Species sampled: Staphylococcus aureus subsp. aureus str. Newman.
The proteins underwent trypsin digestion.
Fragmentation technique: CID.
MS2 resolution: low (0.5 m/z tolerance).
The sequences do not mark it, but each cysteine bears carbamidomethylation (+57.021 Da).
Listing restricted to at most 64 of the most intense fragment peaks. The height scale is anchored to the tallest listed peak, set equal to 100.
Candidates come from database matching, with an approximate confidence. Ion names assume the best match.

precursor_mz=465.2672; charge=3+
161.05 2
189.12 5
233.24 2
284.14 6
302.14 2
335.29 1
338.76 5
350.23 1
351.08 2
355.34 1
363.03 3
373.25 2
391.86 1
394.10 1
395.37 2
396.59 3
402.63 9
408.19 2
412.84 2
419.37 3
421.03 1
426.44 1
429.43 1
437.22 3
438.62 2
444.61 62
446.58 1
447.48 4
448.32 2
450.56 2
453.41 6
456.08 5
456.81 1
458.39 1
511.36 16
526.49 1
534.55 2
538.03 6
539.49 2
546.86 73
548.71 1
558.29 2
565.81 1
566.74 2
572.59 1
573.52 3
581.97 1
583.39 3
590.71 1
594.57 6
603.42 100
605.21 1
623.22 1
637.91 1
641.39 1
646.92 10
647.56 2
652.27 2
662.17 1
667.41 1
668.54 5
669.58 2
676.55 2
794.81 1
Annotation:
y4 539.49
y5++ +H 338.76
y8++ +TMI 511.36
y9++ +A 546.86
y10++ +I 603.42
y10+++ 402.63
y11++ +S 646.92
b2 +TS 189.12
y3-H2O 408.19
b3-H2O 284.14
a2 161.05
Best hit: TSIATMIHLIQR[+10.0083] 99%
Precursor error: +0.8 ppm
Bond coverage: 6 of 11
Taxon: Staphylococcus aureus
Measured neutral mass: 1392.780 Da
Order not shown by the fragments: T5-I7, L9-R12